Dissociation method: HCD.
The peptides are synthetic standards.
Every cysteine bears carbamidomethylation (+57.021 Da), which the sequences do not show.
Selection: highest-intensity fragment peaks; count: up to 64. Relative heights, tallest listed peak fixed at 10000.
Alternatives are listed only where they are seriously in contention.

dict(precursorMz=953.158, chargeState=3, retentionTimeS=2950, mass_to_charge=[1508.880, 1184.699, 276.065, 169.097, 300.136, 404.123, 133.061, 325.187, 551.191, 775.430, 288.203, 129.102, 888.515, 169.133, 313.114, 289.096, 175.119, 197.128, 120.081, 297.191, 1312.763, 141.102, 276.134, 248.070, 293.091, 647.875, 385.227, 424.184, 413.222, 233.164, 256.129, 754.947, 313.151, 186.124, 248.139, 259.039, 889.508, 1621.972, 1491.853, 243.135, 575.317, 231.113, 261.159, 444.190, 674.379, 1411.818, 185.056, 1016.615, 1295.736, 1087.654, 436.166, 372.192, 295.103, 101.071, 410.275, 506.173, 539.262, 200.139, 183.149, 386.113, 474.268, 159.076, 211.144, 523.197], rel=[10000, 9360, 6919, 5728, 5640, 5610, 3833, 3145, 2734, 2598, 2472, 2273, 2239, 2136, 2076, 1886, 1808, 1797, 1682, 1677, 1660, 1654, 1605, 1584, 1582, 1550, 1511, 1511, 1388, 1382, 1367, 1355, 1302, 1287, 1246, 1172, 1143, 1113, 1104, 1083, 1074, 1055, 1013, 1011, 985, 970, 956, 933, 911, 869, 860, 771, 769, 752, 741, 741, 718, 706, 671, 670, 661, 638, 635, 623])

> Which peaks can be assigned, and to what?
Q immonium 101.07 | F immonium 120.08 | PA-CO internal 141.10 | TG internal 159.08 | PA internal 169.10 | PV-CO internal 169.13 | y1 175.12 | LP-CO internal 183.15 | PV internal 197.13 | AK internal 200.14 | LP internal 211.14 | FL-CO internal 233.16 | LE internal 243.14 | a2 248.07 | QF-CO internal 248.14 | SPA internal 256.13 | FL internal 261.16 | b2 276.07 | QF internal 276.13 | y2 288.20 | CQ internal 289.10 | PAK internal 297.19 | PAM internal 300.14 | GSPA internal 313.15 | PVQ internal 325.19 | b3-H2O 386.11 | b3 404.12 | PAKL internal 410.28 | PAML internal 413.22 | CQF internal 436.17 | y4 474.27 | a4 523.20 | b4 551.19 | y5 575.32 | y12-H2O++ 647.88 | y6 674.38 | y14++ 754.95 | y7 775.43 | y8 888.52 | y9 1016.62 | y10 1087.65 | y11 1184.70 | y12-NH3 1295.74 | y12 1312.76 | y13 1411.82 | y14-NH3 1491.85 | y14 1508.88 | y15 1621.97

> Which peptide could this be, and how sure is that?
{"DCQFLEGSPAMLPVQPAKLTVTGELR": "99%"}

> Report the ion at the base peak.
Peak at m/z 1508.880, assigned y14: the last 14 residues (PVQPAKLTVTGELR), charge 1+.

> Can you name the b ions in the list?
b2, b3 and b4.

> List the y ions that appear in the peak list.
y1, y2, y4, y5, y6, y7, y8, y9, y10, y11, y12, y13, y14 and y15.

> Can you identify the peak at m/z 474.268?
The peak at m/z 474.268 comes from y4, that is, the last 4 residues (GELR), charge 1+.